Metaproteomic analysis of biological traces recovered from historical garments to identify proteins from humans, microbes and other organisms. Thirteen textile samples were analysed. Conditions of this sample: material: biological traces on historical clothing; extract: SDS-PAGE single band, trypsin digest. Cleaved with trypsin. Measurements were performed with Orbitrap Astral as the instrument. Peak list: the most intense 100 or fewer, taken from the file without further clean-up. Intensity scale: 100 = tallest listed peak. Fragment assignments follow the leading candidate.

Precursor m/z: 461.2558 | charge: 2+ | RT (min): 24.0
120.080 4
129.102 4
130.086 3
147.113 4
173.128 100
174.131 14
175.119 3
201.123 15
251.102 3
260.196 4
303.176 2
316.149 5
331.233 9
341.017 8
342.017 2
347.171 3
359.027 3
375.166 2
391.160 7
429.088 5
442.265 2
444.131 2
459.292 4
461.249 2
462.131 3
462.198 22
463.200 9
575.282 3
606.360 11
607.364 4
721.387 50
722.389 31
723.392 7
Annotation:
147.113: y1 +K
260.196: y2 +L
331.233: y3 +A
459.292: y4 +Q
606.360: y5 +F
721.387: y6 +D
201.123: b2 +SL
316.149: b3 +D
129.102: y1-H2O
130.086: y1-NH3
442.265: y4-NH3
173.128: a2
347.171: internal FQA
391.160: internal DFQ
462.198: internal DFQA
120.080: immonium F
174.131: a2 isotope
463.200: internal DFQA isotope
607.364: y5 isotope
722.389: y6 isotope
723.392: y6 2nd isotope
Putative peptide: SLDFQALK
Chance of being right: 0.99
Elemental formula: C42H68N10O13; Calculated monoisotopic mass: 920.4967 Da; Precursor mass error: +0.3 ppm; Cleavages seen: 6 of 7; Measured neutral mass: 920.497 Da; Order not fixed by the main ion series: S1-L2